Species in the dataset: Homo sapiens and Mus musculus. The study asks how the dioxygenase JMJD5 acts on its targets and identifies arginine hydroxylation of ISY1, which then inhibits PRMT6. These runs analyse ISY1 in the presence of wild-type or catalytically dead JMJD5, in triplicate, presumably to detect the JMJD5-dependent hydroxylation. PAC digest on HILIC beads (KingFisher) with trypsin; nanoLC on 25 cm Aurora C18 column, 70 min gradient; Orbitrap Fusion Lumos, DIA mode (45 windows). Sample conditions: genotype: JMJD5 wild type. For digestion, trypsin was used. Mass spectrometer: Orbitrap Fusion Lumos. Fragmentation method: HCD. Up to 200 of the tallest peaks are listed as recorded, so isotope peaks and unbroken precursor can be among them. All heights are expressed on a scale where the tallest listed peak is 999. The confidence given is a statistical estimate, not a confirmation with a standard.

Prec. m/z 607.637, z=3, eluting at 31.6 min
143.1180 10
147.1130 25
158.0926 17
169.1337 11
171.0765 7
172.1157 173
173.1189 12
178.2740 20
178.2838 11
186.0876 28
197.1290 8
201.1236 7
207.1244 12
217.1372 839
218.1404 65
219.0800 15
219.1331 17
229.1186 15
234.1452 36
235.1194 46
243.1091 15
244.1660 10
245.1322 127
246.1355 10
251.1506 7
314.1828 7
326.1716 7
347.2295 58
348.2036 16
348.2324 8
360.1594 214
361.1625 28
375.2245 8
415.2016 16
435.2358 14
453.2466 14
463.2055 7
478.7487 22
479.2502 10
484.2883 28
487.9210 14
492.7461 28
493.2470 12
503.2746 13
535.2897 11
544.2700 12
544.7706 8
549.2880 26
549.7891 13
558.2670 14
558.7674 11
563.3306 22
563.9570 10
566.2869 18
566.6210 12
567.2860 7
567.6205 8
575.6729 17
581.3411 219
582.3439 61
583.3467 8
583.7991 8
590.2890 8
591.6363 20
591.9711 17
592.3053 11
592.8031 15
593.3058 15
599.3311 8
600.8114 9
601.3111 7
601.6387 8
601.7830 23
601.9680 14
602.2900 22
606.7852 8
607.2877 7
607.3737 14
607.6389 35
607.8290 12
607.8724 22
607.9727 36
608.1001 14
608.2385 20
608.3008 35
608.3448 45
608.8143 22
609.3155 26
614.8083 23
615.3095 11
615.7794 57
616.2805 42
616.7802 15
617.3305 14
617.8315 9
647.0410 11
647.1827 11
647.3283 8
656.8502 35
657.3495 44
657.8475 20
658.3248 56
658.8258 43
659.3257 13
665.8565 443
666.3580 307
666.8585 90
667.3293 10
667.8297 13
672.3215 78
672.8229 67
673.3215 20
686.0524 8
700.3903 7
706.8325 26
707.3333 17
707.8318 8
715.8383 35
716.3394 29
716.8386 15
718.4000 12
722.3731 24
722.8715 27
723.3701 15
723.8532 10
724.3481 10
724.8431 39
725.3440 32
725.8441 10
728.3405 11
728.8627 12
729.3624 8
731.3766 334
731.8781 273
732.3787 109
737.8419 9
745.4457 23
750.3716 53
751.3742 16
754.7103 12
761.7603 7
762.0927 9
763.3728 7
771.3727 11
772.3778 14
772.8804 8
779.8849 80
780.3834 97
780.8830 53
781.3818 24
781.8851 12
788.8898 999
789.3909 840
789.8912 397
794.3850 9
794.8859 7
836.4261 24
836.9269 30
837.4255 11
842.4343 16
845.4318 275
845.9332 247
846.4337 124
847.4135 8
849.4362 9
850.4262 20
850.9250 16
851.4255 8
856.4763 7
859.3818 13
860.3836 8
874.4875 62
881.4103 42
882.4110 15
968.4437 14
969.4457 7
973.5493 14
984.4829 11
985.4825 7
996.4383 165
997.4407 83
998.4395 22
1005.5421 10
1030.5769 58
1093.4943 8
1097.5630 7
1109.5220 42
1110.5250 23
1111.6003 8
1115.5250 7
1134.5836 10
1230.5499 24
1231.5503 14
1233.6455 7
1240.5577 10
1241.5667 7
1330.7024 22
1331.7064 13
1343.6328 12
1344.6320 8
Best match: MIDMPVERMHPHLSK
Estimated probability: 99%
Other possibilities: nothing close
PTMs: none; Share of listed intensity explained: 73%; Bonds covered: 14 of 14; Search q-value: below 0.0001; Stretches of unproven order: none
Annotation:
147.1130 → y1
234.1452 → y2
347.2295 → y3
484.2883 → y4
581.3411 → y5
718.4000 → y6
849.4362 → y7
1005.5421 → y8
503.2746 → y8++
1134.5836 → y9
1233.6455 → y10
617.3305 → y10++
1330.7024 → y11
665.8565 → y11++
731.3766 → y12++
487.9210 → y12+++
788.8898 → y13++
845.4318 → y14++
563.9570 → y14+++
245.1322 → b2
360.1594 → b3
1240.5577 → b10
737.8419 → b12++
794.3850 → b13++
563.3306 → y5-H2O
700.3903 → y6-H2O
656.8502 → y11-H2O++
657.3495 → y11-NH3++
722.3731 → y12-H2O++
779.8849 → y13-H2O++
780.3834 → y13-NH3++
836.4261 → y14-H2O++
836.9269 → y14-NH3++
217.1372 → a2
601.9680 → precursor-NH3+++
607.6389 → precursor+++
169.1337 → internal PV-CO
197.1290 → internal PV
201.1236 → internal LS
207.1244 → internal HP-CO
229.1186 → internal ID
235.1194 → internal HP
251.1506 → internal HL
326.1716 → internal PVE
348.2036 → internal PHL
435.2358 → internal PHLS
750.3716 → internal PVERMH
218.1404 → a2 13C
246.1355 → b2 13C
348.2324 → y3 13C
361.1625 → b3 13C
582.3439 → y5 13C
583.3467 → y5 13C2
607.9727 → precursor+++ 13C
617.8315 → y10++ 13C
657.8475 → y11-NH3++ 13C
666.3580 → y11++ 13C
666.8585 → y11++ 13C2
722.8715 → y12-H2O++ 13C
723.3701 → y12-H2O++ 13C2
731.8781 → y12++ 13C
732.3787 → y12++ 13C2
751.3742 → internal PVERMH 13C
780.8830 → y13-NH3++ 13C
781.3818 → y13-NH3++ 13C2
781.8851 → y13-NH3++ 13C3
789.3909 → y13++ 13C
789.8912 → y13++ 13C2
794.8859 → b13++ 13C
837.4255 → y14-NH3++ 13C
845.9332 → y14++ 13C
846.4337 → y14++ 13C2
1241.5667 → b10 13C
1331.7064 → y11 13C
Likely co-fragmented peptide: NAGVEGSLIVEK/2 at m/z 608.33, with b2 186.0876, b3 243.1091, y3 375.2245, y7 745.4457, y8 874.4875, y10 1030.5769